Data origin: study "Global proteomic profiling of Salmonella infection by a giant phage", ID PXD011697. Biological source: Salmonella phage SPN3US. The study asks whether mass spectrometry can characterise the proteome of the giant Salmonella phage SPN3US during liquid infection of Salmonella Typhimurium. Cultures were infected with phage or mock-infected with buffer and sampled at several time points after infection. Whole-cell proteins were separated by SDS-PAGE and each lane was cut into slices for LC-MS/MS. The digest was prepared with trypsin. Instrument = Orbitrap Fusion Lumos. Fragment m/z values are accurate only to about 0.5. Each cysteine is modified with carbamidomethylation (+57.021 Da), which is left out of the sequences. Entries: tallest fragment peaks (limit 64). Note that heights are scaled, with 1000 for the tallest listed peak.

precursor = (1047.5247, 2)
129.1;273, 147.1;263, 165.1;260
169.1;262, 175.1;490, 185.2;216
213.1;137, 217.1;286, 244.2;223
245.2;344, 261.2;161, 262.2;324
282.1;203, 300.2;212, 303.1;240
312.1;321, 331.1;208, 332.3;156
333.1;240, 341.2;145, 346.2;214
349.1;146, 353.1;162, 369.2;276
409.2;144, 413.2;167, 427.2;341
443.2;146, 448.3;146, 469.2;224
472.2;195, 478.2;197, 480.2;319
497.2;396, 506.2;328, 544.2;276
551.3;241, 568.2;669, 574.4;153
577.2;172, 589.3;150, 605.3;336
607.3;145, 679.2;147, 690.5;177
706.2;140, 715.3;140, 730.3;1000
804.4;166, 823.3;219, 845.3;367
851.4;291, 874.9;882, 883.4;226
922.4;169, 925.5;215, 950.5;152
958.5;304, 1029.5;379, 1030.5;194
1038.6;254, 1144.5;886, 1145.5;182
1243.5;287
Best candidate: LMTPVDGHVWLDGEQIQR - 99%
Modified residues: none; Theoretical neutral mass: 2093.0364 Da; Error: -0.7 ppm; Backbone bonds with an ion: 11 of 17; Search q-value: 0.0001; Precursor neutral mass: 2093.035 Da
Peak identities: y1 at 175.1 | a2 at 217.1 | b2 at 245.2 | y2 at 303.1 | b3 at 346.2 | b4 at 443.2 | y4 at 544.2 | y6 at 730.3 | a8 at 823.3 | y7 at 845.3 | b8 at 851.4 | y15^2 at 874.9 | a9 at 922.4 | y16^2 at 925.5 | b9 at 950.5 | y8 at 958.5 | precursor-H2O^2 at 1038.6 | y9 at 1144.5 | y9 M+1 at 1145.5 | y10 at 1243.5